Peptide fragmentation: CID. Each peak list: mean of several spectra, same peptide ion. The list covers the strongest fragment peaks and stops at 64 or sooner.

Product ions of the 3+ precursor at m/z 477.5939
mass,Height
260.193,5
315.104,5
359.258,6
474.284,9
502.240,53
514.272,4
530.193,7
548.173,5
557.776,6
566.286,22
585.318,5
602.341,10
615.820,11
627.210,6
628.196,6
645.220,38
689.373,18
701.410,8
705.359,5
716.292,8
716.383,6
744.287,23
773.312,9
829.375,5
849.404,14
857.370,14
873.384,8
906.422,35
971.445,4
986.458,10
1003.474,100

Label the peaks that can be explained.
260.193: y2; 359.258: y3; 474.284: y4; 602.341: y5; 689.373: y6; 849.404: y7; 906.422: y8; 1003.474: y9; 502.240: y9(2+); 566.286: y10(2+); 615.820: y11(2+); 585.318: y5-NH3; 557.776: y10-NH3(2+); 315.104: internal-PGC[Carbamidomethyl]; 530.193: internal-PGC[Carbamidomethyl]SQ; 645.220: internal-PGC[Carbamidomethyl]SQD

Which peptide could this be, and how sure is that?
SIVKPGC[Carbamidomethyl]SQDVLK, probability 99%

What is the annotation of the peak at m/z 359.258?
Assignment for m/z 359.258: y3, i.e. the last 3 residues (VLK), charge 1+.

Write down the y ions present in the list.
y2, y3, y4, y5, y6, y7, y8, y9, y10 and y11.